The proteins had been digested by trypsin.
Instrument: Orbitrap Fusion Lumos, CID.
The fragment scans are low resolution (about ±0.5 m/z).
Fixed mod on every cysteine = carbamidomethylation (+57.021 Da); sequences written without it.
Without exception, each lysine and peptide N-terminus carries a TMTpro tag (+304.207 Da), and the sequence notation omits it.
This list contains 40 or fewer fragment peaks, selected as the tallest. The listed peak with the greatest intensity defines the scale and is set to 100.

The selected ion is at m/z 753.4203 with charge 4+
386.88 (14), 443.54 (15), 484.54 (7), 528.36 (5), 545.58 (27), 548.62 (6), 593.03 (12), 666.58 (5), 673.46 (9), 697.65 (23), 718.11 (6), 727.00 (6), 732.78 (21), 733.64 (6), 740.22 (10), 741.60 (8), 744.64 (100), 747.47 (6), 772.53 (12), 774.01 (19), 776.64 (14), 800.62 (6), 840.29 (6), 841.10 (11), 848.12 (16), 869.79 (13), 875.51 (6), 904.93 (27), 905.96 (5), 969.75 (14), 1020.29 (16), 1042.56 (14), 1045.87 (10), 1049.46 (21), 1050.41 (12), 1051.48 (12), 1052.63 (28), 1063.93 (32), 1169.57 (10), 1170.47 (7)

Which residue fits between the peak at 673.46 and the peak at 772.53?
That is a gap of 99.07, so it matches valine (V) (residue mass 99.07).

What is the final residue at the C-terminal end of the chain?
Arginine, symbol R.

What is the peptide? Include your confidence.
AIIAVLSTEEQSAGLQQPSGIGQRPR
P(correct): 0.99

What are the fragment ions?
mz,ion
484.54,y9^2+
548.62,y10^2+
697.65,y13^2+
732.78,y14^2+
776.64,y15^2+
840.29,y16^2+
904.93,y17^2+
969.75,y18^2+
1020.29,y19^2+
1063.93,y20^2+
1169.57,y22^2+
673.46,b4
772.53,b5
386.88,b5^2+
443.54,b6^2+
666.58,b10^2+
800.62,b13-18^2+
744.64,a5

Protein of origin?
3'-5' RNA helicase YTHDC2 (YTHDC2, Q9H6S0), residues 1155 to 1180.

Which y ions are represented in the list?
y9, y10, y13, y14, y15, y16, y17, y18, y19, y20 and y22.